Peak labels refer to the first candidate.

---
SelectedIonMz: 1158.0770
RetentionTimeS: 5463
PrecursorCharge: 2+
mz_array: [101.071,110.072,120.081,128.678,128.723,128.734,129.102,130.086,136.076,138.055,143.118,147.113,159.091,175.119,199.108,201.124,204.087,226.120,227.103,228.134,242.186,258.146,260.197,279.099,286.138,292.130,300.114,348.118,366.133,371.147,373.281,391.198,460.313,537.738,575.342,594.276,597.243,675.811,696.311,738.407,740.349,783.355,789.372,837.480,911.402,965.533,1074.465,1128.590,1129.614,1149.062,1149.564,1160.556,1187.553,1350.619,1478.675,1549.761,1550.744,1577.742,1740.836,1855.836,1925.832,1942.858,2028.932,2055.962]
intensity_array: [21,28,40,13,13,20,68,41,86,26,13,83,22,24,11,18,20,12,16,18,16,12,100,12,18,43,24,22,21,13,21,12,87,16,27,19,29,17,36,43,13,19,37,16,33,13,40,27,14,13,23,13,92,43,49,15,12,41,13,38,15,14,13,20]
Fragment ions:
147.113	y1 +K
260.197	y2 +L
373.281	y3 +I
460.313	y4 +S
575.342	y5 +D
738.407	y6 +Y
837.480	y7 +V
965.533	y8 +Q
1128.590	y9 +Y
300.114	b2 +C[+39.9949]R
371.147	b3 +A
597.243	b5 +PE
696.311	b6 +V
783.355	b7 +S
911.402	b8 +Q
1074.465	b9 +Y
537.738	b9 2+
1187.553	b10 +I
594.276	b10 2+
1350.619	b11 +Y
675.811	b11 2+
1478.675	b12 +Q
1577.742	b13 +V
789.372	b13 2+
1740.836	b14 +Y
1855.836	b15 +D
1942.858	b16 +S
2055.962	b17 +I
129.102	y1-H2O
130.086	y1-NH3
242.186	y2-H2O
1925.832	b16-NH3
1149.062	parent-H2O 2+
1149.564	parent-NH3 2+
199.108	PE-CO internal
201.124	SI internal
227.103	PE internal
228.134	QV internal
279.099	YD internal
292.130	QY internal
348.118	YDS-H2O internal
366.133	YDS internal
391.198	YQV internal
101.071	imm. Q
136.076	imm. Y
ID: C[+39.9949]RAPEVSQYIYQVYDSILK (0.75)
Observed mass: 2314.139 Da

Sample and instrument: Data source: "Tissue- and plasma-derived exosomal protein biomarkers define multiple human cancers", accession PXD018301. The study covers Homo sapiens and Mus musculus. Recorded for this sample: strain: 4T1 (breast cancer cell line); material: exosomes from cell culture supernatant; extract: sequential ultracentrifugation, tryptic digest. The protein sample was treated with trypsin for digestion. How were the ions fragmented? By HCD.